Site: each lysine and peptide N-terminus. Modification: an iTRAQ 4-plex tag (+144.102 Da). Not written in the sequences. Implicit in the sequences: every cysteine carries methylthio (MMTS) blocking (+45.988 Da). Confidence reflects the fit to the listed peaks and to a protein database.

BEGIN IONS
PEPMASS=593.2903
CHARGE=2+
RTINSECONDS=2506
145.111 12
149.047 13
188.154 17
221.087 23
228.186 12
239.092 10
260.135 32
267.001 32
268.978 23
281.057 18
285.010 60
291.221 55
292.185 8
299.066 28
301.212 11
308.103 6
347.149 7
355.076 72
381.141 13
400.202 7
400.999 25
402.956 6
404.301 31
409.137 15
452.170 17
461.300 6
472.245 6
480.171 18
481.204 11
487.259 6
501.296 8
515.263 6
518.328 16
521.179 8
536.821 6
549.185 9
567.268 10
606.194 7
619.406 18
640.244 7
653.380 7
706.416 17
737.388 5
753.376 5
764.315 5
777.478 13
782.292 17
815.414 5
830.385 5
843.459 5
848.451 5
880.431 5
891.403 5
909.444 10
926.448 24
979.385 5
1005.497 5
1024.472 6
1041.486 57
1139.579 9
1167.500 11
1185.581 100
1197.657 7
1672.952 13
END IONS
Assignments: whole tag 145.111, b1 260.135, y1 291.221, a2 381.141, y2 404.301, b2 409.137, a3 452.170, b3 480.171, b4-H2O 549.185, y5 706.416, b6 782.292, y7-NH3 909.444, y7 926.448, precursor 1185.581
Candidates:
1. DCASTNLK, 0.99
Mods: only the fixed ones; Elemental formula: C42[13C]6H84N12[15N]2O16S2; Theoretical neutral mass: 1184.5773 Da; Precursor mass error: -9.5 ppm; Explained intensity: 36%; Taxon: Acidithiobacillus ferrooxidans; Neutral mass: 1184.566 Da; Order taken from the database: S4-N6

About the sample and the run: In terms of species, the sample is from Acidithiobacillus ferrooxidans ATCC 53993. Experimental condition: strain: ATCC 53993; material: cells; itraq mix: control (114), adapted to 100 mM CdSO4 (115), 60 min shock in 75 mM CdSO4 (116). Digested with trypsin. The peptides were measured on TripleTOF 5600.